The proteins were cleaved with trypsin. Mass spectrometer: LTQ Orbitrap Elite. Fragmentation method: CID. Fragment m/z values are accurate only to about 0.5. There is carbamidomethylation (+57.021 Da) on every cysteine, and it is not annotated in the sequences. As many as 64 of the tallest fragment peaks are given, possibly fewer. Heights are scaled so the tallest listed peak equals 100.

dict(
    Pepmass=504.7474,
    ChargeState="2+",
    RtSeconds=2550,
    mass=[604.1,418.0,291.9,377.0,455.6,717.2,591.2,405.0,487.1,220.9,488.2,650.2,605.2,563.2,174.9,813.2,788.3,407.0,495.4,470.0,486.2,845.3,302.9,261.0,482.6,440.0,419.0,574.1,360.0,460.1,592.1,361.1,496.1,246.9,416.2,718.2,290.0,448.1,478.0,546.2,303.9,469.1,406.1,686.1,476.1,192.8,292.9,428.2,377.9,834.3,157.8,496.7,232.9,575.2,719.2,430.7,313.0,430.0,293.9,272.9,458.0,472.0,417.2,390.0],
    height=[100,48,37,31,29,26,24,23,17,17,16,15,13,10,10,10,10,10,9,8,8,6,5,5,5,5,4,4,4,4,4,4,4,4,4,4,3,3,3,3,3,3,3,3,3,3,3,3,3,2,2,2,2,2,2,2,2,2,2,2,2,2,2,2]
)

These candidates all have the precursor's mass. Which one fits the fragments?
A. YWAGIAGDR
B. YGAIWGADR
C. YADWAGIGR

B fits best.

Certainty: 0.99
Peak assignments: y1 174.9, y2 290.0, y4 418.0, y5 604.1, y6 717.2, y7 788.3, y8 845.3, b2 220.9, b3 291.9, b4 405.0, b5 591.2, b7 719.2, b8 834.3, y2-NH3 272.9, a4 377.0, a5 563.2, prec-H2O++ 495.4, b4 isotope 406.1, y4 isotope 419.0, b5 isotope 592.1, y5 isotope 605.2, y6 isotope 718.2